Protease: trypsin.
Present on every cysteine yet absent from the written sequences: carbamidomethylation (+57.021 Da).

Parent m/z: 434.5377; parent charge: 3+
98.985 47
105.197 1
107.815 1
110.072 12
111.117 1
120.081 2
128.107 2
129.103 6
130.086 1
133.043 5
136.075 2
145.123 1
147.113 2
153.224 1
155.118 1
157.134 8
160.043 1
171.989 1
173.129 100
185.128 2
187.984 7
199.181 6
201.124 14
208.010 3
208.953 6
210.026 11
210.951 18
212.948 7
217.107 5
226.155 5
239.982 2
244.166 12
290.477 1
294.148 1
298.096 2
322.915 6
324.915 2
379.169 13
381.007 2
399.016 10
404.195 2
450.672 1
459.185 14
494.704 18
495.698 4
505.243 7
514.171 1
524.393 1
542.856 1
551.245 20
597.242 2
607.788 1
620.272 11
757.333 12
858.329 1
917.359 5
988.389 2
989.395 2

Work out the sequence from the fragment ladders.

For precursor m/z 434.5377 and charge 3+: neutral mass 1300.591 Da.

Stepping through the y ions from the C-terminus, beginning from water plus a proton (19.018):
y1 147.113: +128.095 = K
y2 244.166: +97.053 = P
y3 404.195: +160.029 = C(+57.02)
y4 505.243: +101.048 = T
y5 620.272: +115.029 = D
y6 757.333: +137.061 = H
y7 917.359: +160.026 = C(+57.02)
y8 988.389: +71.030 = A
Gap from the last y ion to MH+: 313.21 = a stretch of undetermined residues

Sequence with mass gaps: (313.21 Da)ACHDTCPK.

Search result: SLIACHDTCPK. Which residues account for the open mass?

- SLI: calculated 313.200, observed 313.21
Its calculated mass is 1300.590 Da, and the precursor gives 1300.591.

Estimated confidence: confident
Labelled peaks: 173.129: a2+ | 551.245: y9++ | 494.704: y8++ | 201.124: b2+ | 459.185: y7++ | 379.169: y6++ | 757.333: y6+ | 244.166: y2+ | 110.072: imm(H) | 620.272: y5+ | 157.134: internal IA-CO | 505.243: y4+ | 129.103: y1-H2O+ | 917.359: y7+ | 226.155: y2-H2O+ | 133.043: imm(C(cam)) | 185.128: internal IA | 147.113: y1+ | 988.389: y8+ | 989.395: y8+ isotope | 404.195: y3+ | 298.096: internal CH | 450.672: y7-NH3++ | 514.171: internal CHDT | 130.086: y1-NH3+ | 607.788: y10++